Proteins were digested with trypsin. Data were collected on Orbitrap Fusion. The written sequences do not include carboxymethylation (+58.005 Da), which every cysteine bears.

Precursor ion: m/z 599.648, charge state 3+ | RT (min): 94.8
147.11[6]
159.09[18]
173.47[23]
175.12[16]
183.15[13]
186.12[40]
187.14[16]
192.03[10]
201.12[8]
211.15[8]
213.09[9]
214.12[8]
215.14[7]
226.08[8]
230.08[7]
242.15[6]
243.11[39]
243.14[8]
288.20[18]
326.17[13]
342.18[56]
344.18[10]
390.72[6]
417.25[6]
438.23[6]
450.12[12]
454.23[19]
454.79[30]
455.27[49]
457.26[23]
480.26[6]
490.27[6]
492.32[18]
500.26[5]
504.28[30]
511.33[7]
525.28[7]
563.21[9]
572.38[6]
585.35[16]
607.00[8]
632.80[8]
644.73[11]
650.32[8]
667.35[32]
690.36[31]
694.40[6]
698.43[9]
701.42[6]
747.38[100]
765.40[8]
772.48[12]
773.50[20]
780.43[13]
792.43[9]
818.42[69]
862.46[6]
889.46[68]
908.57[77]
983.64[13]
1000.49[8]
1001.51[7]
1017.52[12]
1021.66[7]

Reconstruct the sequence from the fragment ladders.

The precursor at m/z 599.648, charge 3+, has a neutral mass of 1795.922 Da.

Reading the y ions from the C-terminus, with water plus a proton (19.018) as the start:
y1 175.12: +156.10 = R
y2 288.20: +113.08 = L/I
y3 417.25: +129.05 = E
y4 504.28: +87.03 = S
y5 690.36: +186.08 = W
y6 747.38: +57.02 = G
y7 818.42: +71.04 = A
y8 889.46: +71.04 = A
y9 1017.52: +128.06 = Q
Step from the final y ion to the whole peptide (MH+): 779.41 = a gap (residues unknown)

The b series goes from the N-terminus, and its starting value is a proton (1.007):
b2 243.11: +242.10 = tentatively N + Q, order unknown
b3 342.18: +99.07 = V
b4 455.27: +113.09 = L/I
b6 667.35: +212.08 = tentatively D + P, order unknown
b7 780.43: +113.08 = L/I

What the steps support is {242.10}VL{212.08}LQAAGWSELR; they leave the rest open. Read L as L or I.

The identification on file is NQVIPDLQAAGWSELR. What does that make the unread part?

242.10: NQ, 242.102 by calculation
212.08: PD, 212.080 by calculation
Peptide mass: 1795.922 Da (calculated).

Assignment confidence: 0.99
Fragment matches:
m/z 159.09: imm W
m/z 175.12: y1
m/z 183.15: int. IP-CO
m/z 211.15: int. IP
m/z 213.09: int. PD
m/z 215.14: int. EL-CO
m/z 226.08: b2-NH3
m/z 242.15: int. LQ
m/z 243.11: b2
m/z 243.14: int. EL
m/z 288.20: y2
m/z 326.17: int. IPD
m/z 342.18: b3
m/z 417.25: y3
m/z 438.23: b4-NH3
m/z 454.23: int. PDLQ
m/z 455.27: b4
m/z 500.26: y9-H2O^2
m/z 504.28: y4
m/z 650.32: b6-NH3
m/z 667.35: b6
m/z 690.36: y5
m/z 747.38: y6
m/z 780.43: b7
m/z 818.42: y7
m/z 889.46: y8
m/z 1000.49: y9-NH3
m/z 1017.52: y9